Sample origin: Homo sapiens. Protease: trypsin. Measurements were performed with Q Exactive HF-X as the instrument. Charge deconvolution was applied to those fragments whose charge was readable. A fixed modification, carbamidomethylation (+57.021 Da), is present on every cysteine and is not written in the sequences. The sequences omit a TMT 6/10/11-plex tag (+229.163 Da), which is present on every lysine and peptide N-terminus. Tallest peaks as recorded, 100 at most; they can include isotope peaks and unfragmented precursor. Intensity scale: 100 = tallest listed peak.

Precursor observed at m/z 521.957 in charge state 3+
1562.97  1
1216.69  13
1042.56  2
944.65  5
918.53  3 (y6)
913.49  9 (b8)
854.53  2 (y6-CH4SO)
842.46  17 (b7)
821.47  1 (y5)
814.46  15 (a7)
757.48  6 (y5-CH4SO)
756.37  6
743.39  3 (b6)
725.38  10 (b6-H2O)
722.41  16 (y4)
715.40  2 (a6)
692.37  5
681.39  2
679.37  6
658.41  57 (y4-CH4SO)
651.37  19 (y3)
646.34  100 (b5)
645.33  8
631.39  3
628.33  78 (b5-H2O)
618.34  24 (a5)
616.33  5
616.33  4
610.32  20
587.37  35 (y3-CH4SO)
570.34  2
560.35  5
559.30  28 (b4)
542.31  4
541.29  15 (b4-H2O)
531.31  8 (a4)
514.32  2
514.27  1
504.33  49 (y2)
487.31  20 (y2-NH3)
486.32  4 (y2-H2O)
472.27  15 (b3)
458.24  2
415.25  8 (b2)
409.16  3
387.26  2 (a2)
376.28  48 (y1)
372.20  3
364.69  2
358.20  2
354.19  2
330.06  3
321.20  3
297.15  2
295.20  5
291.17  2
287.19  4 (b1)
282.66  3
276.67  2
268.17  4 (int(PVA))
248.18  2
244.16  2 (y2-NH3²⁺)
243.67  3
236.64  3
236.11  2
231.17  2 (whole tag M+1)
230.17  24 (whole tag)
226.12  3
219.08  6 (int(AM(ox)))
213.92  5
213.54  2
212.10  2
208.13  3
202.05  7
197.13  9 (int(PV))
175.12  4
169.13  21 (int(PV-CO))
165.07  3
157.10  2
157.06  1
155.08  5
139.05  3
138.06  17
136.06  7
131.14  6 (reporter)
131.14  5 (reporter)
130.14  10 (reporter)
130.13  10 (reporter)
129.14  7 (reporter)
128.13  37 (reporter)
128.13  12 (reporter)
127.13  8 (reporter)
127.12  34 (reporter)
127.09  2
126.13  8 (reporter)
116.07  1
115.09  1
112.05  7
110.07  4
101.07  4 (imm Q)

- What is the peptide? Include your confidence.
  - GQGSSPVAM(ox)QK (secure, 99%)